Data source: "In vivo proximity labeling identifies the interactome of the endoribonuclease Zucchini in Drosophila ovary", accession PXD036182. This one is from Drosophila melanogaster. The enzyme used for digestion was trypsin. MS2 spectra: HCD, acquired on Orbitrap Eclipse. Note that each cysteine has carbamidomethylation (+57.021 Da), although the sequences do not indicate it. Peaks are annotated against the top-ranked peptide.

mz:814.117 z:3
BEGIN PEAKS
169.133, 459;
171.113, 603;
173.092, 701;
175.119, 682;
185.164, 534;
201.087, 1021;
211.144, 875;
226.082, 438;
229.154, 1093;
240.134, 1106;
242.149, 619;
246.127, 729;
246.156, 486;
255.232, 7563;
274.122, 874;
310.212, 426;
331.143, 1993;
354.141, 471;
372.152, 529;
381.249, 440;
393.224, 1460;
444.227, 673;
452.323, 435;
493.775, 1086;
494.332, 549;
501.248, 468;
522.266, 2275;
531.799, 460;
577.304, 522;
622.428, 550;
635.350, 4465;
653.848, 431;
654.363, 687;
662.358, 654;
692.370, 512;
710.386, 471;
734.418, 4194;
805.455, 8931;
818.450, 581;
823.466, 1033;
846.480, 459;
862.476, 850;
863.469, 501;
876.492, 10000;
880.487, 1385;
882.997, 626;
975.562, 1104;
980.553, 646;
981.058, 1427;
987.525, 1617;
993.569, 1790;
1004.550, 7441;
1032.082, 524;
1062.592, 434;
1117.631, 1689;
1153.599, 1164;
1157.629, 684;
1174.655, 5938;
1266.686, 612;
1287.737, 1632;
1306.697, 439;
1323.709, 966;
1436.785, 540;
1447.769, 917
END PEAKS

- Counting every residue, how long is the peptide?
  Its length is 22 residues.

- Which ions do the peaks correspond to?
  175.12 = y1 +R, 246.16 = y2 +A, 393.22 = y3 +F, 522.27 = y4 +E, 635.35 = y5 +I, 734.42 = y6 +V, 805.46 = y7 +A, 876.49 = y8 +A, 1004.55 = y9 +Q, 1117.63 = y10 +L, 1174.66 = y11 +G, 1287.74 = y12 +L, 1447.77 = y13 +C, 372.15 = b3 +ENQ, 710.39 = b6 +KPL, 823.47 = b7 +L, 880.49 = b8 +G, 993.57 = b9 +I, 1153.60 = b10 +C, 577.30 = b10²⁺, 1266.69 = b11 +L, 1323.71 = b12 +G, 662.36 = b12²⁺, 1436.79 = b13 +L, 818.45 = b15²⁺ +QA, 987.53 = y9-NH3, 493.78 = y9-H2O²⁺, 1157.63 = y11-NH3, 226.08 = b2-H2O, 354.14 = b3-H2O, 692.37 = b6-H2O, 862.48 = b8-H2O, 863.47 = b8-NH3, 975.56 = b9-H2O, 653.85 = b12-NH3²⁺, 171.11 = int(LG), 211.14 = int(PL), 242.15 = int(LQ), 246.13 = int(IC-CO), 274.12 = int(IC), 331.14 = int(GIC), 381.25 = int(PLLG), 444.23 = int(LGIC), 452.32 = int(KPLL), 494.33 = int(PLLGI), 654.36 = int(PLLGIC)

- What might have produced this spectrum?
  ENQKPLLGICLGLQAAVIEFAR
How sure: firm, 99%